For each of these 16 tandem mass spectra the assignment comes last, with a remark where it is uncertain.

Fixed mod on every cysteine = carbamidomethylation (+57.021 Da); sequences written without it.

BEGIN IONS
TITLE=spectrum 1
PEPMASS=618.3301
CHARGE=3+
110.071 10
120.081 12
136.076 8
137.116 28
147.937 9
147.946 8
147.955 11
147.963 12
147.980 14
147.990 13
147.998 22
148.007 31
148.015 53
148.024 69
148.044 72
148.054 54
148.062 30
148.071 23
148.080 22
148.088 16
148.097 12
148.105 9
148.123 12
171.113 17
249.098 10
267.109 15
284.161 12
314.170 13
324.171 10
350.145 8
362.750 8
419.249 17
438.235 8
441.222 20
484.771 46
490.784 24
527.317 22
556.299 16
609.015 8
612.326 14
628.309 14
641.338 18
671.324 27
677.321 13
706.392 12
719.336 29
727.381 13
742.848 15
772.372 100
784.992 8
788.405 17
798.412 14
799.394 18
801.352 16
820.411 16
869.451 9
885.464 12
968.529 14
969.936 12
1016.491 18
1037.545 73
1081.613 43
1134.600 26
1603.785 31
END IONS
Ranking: {"LK(+8)NK(+8)HEAMITDLEER(+10)": "firm"}
Modified residues: a heavy SILAC label on K2, a heavy SILAC label on K4 and a heavy SILAC label on R15
Bonds covered: 8 of 14
Source protein: Myosin-9 (MYH9, P35579)
Location: 1021-1035
Matched peaks: 314.17 y2 +ER(+10); 556.30 y4 +LE; 671.32 y5 +D; 772.37 y6 +T; 885.46 y7 +I; 1016.49 y8 +M; 677.32 y11^2+ +HEA; 1603.79 y13 +NK(+8); 419.25 b7^2+; 968.53 b8 +M; 484.77 b8^2+; 1081.61 b9 +I; 612.33 p-H2O^3+; 110.07 H immonium

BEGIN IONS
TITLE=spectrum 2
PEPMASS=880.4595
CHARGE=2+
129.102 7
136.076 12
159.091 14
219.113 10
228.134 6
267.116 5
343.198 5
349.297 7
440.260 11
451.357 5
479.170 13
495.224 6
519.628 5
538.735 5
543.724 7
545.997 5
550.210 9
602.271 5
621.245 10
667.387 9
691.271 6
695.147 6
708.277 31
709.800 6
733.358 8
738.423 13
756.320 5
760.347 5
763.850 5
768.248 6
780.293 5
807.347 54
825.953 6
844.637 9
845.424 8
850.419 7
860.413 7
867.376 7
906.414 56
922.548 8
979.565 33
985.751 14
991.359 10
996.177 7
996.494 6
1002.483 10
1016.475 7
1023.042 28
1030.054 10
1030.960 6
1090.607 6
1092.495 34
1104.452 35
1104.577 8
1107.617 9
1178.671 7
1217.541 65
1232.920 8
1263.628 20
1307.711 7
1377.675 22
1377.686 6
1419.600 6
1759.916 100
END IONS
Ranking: {"FASFEAQGALANIAVDK(+8)": "good"}
Modified residues: a heavy SILAC label on K17
Bonds covered: 9 of 16
Source protein: HLA class II histocompatibility antigen, DR alpha chain (HLA-DRA, P01903)
Location: 76-92
Matched peaks: 440.26 y4; 667.39 y6 +NI; 738.42 y7 +A; 922.55 y9 +AL; 979.57 y10 +G; 1107.62 y11 +Q; 1178.67 y12 +A; 1307.71 y13 +E; 219.11 b2 +FA; 1090.61 y11-NH3; 1759.92 p

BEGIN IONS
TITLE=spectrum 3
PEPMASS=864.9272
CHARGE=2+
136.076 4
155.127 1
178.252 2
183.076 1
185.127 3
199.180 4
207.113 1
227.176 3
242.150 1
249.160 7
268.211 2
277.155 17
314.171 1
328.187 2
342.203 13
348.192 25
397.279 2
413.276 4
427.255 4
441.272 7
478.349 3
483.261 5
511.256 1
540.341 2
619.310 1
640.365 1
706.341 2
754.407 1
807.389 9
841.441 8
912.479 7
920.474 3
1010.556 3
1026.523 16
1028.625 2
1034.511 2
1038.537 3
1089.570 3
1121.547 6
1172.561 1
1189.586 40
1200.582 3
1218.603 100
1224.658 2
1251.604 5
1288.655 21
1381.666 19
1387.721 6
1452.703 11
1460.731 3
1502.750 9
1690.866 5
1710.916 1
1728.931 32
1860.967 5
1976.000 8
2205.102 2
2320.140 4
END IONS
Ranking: {"IYAYPSNITSETGFR(+10)": "firm"}
Modified residues: a heavy SILAC label on R15
Bonds covered: 10 of 14
Source protein: Transmembrane protein 192 (TMEM192, Q8IY95)
Location: 212-226
Matched peaks: 185.13 y1 +R(+10); 619.31 y5; 706.34 y6 +S; 807.39 y7 +T; 920.47 y8 +I; 1034.51 y9 +N; 1121.55 y10 +S; 1218.60 y11 +P; 1381.67 y12 +Y; 1452.70 y13 +A; 277.16 b2 +IY; 348.19 b3 +A; 511.26 b4 +Y; 1200.58 y11-H2O; 249.16 a2; 483.26 a4; 136.08 Y immonium

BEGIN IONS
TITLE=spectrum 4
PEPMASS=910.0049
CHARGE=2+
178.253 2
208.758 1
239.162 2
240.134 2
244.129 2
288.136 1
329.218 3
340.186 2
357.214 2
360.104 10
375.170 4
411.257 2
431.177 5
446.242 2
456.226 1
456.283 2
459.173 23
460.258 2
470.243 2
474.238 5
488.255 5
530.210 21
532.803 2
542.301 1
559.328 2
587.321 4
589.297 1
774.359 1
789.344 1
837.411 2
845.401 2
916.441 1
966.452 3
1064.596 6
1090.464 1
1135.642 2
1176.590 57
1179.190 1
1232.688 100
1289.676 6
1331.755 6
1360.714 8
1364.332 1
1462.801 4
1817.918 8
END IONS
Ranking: {"LSGVMVPAPIQDLEALR(+10)": "good"}
Modified residues: a heavy SILAC label on R17
Bonds covered: 5 of 16
Source protein: Ataxin-10 (ATXN10, Q9UBB4)
Location: 11-27
Matched peaks: 1064.60 y9; 532.80 y9^2+; 1135.64 y10 +A; 1232.69 y11 +P; 1331.76 y12 +V; 1462.80 y13 +M; 357.21 b4; 488.26 b5 +M; 587.32 b6 +V; 240.13 b3-H2O; 470.24 b5-H2O; 329.22 a4; 460.26 a5; 559.33 a6; 244.13 int. SGV; 288.14 int. GVM; 375.17 int. SGVM

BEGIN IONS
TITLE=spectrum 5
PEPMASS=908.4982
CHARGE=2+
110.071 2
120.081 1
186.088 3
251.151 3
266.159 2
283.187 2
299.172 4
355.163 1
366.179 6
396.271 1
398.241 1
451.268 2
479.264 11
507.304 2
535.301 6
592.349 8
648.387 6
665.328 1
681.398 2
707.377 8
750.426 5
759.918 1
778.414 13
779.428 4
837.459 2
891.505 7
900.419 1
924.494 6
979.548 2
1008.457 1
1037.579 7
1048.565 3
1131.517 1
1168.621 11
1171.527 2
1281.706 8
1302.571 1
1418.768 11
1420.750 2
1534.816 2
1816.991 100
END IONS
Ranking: {"ANIVHLMLSSPEQIQK(+8)": "firm"}
Modified residues: a heavy SILAC label on K16
Bonds covered: 11 of 15
Source protein: Exportin-2 (CSE1L, P55060)
Location: 94-109
Matched peaks: 283.19 y2 +QK(+8); 396.27 y3 +I; 750.43 y6 +PEQ; 837.46 y7 +S; 924.49 y8 +S; 1037.58 y9 +L; 1168.62 y10 +M; 1281.71 y11 +L; 1418.77 y12 +H; 186.09 b2 +AN; 299.17 b3 +I; 398.24 b4 +V; 535.30 b5 +H; 648.39 b6 +L; 779.43 b7 +M; 979.55 b9 +LS; 1420.75 b13; 266.16 y2-NH3; 507.30 y4-NH3; 1048.57 b10-H2O; 355.16 int. PEQ; 110.07 H immonium

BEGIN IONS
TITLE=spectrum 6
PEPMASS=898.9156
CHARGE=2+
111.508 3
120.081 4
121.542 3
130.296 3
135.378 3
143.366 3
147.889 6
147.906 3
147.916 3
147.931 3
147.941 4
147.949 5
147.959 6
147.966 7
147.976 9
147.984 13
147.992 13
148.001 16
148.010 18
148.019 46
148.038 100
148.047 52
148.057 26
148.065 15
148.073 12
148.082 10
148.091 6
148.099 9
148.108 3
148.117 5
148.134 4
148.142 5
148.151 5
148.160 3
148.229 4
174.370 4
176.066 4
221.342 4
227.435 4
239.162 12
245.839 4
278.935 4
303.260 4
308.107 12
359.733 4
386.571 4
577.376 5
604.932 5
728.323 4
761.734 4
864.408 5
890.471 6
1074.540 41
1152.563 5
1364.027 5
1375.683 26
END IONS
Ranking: {"FCNPGFPIGCYITDK(+8)": "tentative"}
Matched peaks: 864.41 y7; 1074.54 y9 +PI; 1375.68 y12 +PGF; 308.11 b2 +FC; 120.08 F immonium

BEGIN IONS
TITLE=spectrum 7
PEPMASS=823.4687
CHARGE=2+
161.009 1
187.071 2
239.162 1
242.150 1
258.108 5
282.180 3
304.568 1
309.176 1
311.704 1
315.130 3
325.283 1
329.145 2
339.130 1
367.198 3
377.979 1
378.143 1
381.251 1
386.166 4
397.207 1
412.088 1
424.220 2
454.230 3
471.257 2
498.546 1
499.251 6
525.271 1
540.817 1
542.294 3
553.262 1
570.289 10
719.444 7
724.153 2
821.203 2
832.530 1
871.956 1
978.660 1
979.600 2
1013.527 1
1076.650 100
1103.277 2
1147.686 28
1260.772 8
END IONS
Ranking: {"AGEQLAPFLPQLVPR(+10)": "firm"}
Modified residues: a heavy SILAC label on R15
Bonds covered: 9 of 14
Source protein: Proteasome adapter and scaffold protein ECM29 (ECPAS, Q5VYK3)
Location: 1112-1126
Matched peaks: 282.18 y2 +PR(+10); 381.25 y3 +V; 719.44 y6 +PQL; 832.53 y7 +L; 979.60 y8 +F; 1076.65 y9 +P; 1147.69 y10 +A; 1260.77 y11 +L; 258.11 b3 +AGE; 386.17 b4 +Q; 499.25 b5 +L; 570.29 b6 +A; 553.26 b6-NH3; 471.26 a5; 542.29 a6; 187.07 int. GE; 242.15 int. QL; 315.13 int. GEQ

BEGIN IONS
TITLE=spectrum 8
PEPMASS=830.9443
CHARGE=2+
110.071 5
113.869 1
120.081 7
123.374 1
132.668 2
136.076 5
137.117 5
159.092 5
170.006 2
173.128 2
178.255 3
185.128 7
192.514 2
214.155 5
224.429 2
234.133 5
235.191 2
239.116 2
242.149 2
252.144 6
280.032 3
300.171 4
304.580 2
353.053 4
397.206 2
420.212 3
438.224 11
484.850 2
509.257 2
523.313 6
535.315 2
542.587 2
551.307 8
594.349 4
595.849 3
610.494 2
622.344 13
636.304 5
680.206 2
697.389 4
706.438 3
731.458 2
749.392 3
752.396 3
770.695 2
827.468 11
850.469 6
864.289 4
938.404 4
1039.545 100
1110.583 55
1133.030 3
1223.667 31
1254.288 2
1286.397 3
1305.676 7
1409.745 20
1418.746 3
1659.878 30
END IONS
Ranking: {"DK(+8)WLAPDGLIFPDR(+10)": "firm"}
Modified residues: a heavy SILAC label on K2 and a heavy SILAC label on R14
Bonds covered: 7 of 13
Source protein: Protein arginine N-methyltransferase 1 (PRMT1, Q99873)
Location: 182-195
Matched peaks: 185.13 y1 +R(+10); 397.21 y3 +PD; 827.47 y7; 1039.55 y9 +PD; 1110.58 y10 +A; 1223.67 y11 +L; 1409.75 y12 +W; 252.14 b2 +DK(+8); 438.22 b3 +W; 551.31 b4 +L; 622.34 b5 +A; 234.13 b2-H2O; 420.21 b3-H2O; 523.31 a4; 594.35 a5; 300.17 int. WL; 120.08 F immonium; 159.09 W immonium

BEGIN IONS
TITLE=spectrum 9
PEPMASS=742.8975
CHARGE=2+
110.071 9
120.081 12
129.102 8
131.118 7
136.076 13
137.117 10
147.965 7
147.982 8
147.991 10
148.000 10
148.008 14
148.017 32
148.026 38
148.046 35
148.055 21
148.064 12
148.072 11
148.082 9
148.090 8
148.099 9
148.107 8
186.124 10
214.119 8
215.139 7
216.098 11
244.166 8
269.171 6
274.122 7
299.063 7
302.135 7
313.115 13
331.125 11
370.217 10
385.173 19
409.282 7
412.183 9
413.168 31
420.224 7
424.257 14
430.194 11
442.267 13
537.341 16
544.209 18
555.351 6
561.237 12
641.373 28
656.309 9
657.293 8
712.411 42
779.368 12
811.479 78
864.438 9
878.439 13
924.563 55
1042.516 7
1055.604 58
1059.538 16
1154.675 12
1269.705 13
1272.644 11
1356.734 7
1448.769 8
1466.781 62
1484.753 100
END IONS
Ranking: {"QSDVMIVAGTLTNK(+8)": "firm"}
Modified residues: a heavy SILAC label on K14
Bonds covered: 10 of 13
Source protein: NADH dehydrogenase [ubiquinone] iron-sulfur protein 7, mitochondrial (NDUFS7, O75251)
Location: 116-129
Matched peaks: 269.17 y2 +NK(+8); 370.22 y3 +T; 641.37 y6 +GTL; 712.41 y7 +A; 811.48 y8 +V; 924.56 y9 +I; 1055.60 y10 +M; 1154.68 y11 +V; 1269.71 y12 +D; 1356.73 y13 +S; 216.10 b2 +QS; 331.13 b3 +D; 430.19 b4 +V; 561.24 b5 +M; 137.12 y1-H2O; 313.12 b3-H2O; 412.18 b4-H2O; 413.17 b4-NH3; 544.21 b5-NH3; 656.31 b6-H2O; 657.29 b6-NH3; 302.14 int. SDV

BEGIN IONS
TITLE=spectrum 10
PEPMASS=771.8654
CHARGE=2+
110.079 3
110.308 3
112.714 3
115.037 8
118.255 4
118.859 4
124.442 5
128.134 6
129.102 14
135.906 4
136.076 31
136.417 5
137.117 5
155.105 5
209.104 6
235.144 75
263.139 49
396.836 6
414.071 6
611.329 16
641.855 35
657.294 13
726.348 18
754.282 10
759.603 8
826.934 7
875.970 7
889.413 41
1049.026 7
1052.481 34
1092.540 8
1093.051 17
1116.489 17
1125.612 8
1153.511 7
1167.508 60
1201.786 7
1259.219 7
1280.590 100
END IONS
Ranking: {"YVIDYYDGGEVNK(+8)": "firm"}
Modified residues: a heavy SILAC label on K13
Bonds covered: 6 of 12
Source protein: Holocytochrome c-type synthase (HCCS, P53701)
Location: 224-236
Matched peaks: 611.33 y6; 726.35 y7 +D; 889.41 y8 +Y; 1052.48 y9 +Y; 1167.51 y10 +D; 1280.59 y11 +I; 263.14 b2 +YV; 137.12 y1-H2O; 235.14 a2; 136.08 Y immonium

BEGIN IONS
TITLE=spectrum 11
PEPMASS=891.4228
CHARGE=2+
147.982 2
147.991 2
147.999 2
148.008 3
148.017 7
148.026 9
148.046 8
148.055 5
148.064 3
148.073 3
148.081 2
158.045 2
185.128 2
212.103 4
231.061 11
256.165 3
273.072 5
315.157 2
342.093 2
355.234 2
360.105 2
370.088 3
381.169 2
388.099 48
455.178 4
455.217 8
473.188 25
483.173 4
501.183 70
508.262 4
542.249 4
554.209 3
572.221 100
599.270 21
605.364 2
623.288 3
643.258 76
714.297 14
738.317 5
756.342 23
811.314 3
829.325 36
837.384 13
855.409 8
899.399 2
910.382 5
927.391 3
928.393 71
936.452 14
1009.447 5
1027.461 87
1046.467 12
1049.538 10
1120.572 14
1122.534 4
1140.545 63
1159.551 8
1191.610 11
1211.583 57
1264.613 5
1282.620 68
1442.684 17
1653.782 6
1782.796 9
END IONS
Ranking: {"GAPNPWLFEEPEETR(+10)": "tentative"}
Matched peaks: 185.13 y1 +R(+10); 899.40 y7; 1046.47 y8 +F; 1159.55 y9 +L; 1442.68 y11 +PW; 1653.78 y13 +PN; 623.29 b6

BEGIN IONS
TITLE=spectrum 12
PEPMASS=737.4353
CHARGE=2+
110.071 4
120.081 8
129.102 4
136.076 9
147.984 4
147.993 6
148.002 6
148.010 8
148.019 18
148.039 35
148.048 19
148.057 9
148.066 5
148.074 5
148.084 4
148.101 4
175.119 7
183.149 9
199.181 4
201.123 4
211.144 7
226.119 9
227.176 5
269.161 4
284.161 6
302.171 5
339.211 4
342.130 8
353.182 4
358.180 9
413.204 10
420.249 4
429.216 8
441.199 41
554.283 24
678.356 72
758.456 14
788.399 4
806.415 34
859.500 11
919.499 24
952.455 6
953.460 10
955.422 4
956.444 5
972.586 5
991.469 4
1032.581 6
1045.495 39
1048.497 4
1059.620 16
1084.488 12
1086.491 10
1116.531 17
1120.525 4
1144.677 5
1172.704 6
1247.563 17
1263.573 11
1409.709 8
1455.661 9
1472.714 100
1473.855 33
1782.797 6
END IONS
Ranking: {"TSIISLTPWK(+8)PSK(+8)": "fair"}
Matched peaks: 339.21 y3 +PSK(+8); 758.46 y6 +PWK(+8); 859.50 y7 +T; 972.59 y8 +L; 1059.62 y9 +S; 1172.70 y10 +I; 302.17 b3 +TSI; 284.16 b3-H2O

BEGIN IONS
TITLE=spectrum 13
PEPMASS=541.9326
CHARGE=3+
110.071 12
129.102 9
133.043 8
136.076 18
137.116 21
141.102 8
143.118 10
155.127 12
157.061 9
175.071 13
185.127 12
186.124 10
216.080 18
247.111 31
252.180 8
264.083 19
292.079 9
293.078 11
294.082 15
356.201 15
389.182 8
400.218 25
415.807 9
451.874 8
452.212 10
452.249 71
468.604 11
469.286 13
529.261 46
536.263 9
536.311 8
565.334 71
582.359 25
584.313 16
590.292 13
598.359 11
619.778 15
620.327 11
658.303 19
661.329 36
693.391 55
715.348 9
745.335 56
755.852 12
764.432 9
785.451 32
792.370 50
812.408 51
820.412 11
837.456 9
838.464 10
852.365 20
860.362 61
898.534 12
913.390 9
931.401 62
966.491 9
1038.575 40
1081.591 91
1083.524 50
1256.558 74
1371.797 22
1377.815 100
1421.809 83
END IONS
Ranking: {"R(+10)LGDLQADSEESQR(+10)": "firm"}
Modified residues: a heavy SILAC label on R1 and a heavy SILAC label on R14
Bonds covered: 9 of 13
Source protein: Unconventional myosin-XVIIIa (MYO18A, Q92614)
Location: 1410-1423
Matched peaks: 185.13 y1 +R(+10); 400.22 y3 +SQ; 529.26 y4 +E; 658.30 y5 +E; 745.34 y6 +S; 860.36 y7 +D; 931.40 y8 +A; 452.25 b4; 565.33 b5 +L; 693.39 b6 +Q; 764.43 b7 +A; 966.49 b9 +DS; 913.39 y8-H2O; 536.26 p-NH3^3+

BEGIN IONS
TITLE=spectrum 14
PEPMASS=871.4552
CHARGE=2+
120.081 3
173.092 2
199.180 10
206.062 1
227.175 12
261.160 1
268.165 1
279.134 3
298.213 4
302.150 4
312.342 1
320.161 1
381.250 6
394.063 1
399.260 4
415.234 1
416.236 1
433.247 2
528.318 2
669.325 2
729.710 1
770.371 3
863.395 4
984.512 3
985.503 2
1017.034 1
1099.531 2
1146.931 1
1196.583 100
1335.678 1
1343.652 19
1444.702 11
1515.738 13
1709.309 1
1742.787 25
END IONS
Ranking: {"LIATFPDTLTYSAYR(+10)": "firm"}
Modified residues: a heavy SILAC label on R15
Bonds covered: 8 of 14
Source protein: Integrin alpha-6 (ITGA6, P23229)
Location: 739-753
Matched peaks: 669.33 y5; 770.37 y6 +T; 984.51 y8 +TL; 1099.53 y9 +D; 1196.58 y10 +P; 1343.65 y11 +F; 1444.70 y12 +T; 1515.74 y13 +A; 227.18 b2 +LI; 298.21 b3 +A; 399.26 b4 +T; 381.25 b4-H2O; 528.32 b5-H2O; 199.18 a2; 173.09 int. AT; 302.15 int. ATF-H2O; 320.16 int. ATF; 433.25 int. IATF; 120.08 F immonium

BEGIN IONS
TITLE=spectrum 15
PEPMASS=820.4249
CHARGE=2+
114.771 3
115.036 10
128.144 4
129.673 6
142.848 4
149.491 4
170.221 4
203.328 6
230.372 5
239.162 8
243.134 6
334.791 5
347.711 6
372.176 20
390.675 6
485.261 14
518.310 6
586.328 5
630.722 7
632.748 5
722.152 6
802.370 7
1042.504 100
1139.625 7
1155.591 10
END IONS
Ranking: {"IEELLPGSSIDAETR(+10)": "good"}
Modified residues: a heavy SILAC label on R15
Bonds covered: 4 of 14
Source protein: Serpin B9 (SERPINB9, P50453)
Location: 144-158
Matched peaks: 1042.50 y10; 1155.59 y11 +L; 243.13 b2 +IE; 372.18 b3 +E; 485.26 b4 +L

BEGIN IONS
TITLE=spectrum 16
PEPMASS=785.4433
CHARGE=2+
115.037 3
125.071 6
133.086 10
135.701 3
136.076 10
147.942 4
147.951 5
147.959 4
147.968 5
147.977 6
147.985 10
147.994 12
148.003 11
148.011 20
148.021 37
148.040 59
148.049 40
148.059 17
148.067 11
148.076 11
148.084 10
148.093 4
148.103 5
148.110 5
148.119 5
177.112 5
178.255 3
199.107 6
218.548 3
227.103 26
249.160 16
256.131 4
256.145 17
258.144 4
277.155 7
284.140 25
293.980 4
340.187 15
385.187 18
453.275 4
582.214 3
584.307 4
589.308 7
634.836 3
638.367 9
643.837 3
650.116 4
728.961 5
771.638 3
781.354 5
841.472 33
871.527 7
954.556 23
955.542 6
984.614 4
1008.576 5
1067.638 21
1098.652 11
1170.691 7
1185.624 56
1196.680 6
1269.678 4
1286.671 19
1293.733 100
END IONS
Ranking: {"YLPELLGNTGLLMK(+8)": "tentative"}
Matched peaks: 841.47 y8; 954.56 y9 +L; 1067.64 y10 +L; 1196.68 y11 +E; 1293.73 y12 +P; 277.16 b2 +YL; 638.37 y12-H2O^2+; 249.16 a2; 340.19 int. LPE; 453.28 int. LPEL; 136.08 Y immonium

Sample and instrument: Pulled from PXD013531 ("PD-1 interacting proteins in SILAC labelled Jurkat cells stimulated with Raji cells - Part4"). Sample origin: Homo sapiens. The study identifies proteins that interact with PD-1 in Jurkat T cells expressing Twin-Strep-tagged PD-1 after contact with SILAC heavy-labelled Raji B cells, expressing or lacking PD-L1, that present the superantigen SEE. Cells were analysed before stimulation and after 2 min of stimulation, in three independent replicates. Proteins were subjected to digestion with trypsin. The instrument was Orbitrap Fusion Lumos. Note that fragments of known charge are reported as if singly charged.